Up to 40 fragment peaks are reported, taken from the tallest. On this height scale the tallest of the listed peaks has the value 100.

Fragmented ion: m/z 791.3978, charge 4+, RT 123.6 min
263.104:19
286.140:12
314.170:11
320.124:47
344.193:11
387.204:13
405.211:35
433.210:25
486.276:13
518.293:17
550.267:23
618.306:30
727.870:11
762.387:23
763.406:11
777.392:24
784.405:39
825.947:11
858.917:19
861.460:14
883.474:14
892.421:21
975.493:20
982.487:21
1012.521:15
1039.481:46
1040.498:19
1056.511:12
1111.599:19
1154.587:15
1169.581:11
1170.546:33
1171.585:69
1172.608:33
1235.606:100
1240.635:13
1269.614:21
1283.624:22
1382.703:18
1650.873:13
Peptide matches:
1. FDGILGMGYPHISVNNVLPVFDNLM[+15.9949]QQK: 90%
Modifications: oxidation on M25
Cleavages seen: 8 of 27
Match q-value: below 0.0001
Measured neutral mass: 3161.562 Da
Order not shown by the fragments: F1-D2, L5-L18, P19-V20, N23-L24, M25-K28
Peak assignments:
m/z 550.27: y4
m/z 777.39: y6
m/z 892.42: y7
m/z 1039.48: y8
m/z 1235.61: y10
m/z 618.31: y10(2+)
m/z 263.10: b2
m/z 320.12: b3
m/z 433.21: b4
m/z 975.49: y8-CH4SO
m/z 1170.55: b11-H2O
m/z 1283.62: b12-H2O
m/z 405.21: a4
m/z 286.14: int. DGI

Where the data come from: The sample was sourced from Mus musculus. The protease here was trypsin. The instrument was Orbitrap Exploris 480, and the fragmentation method was HCD.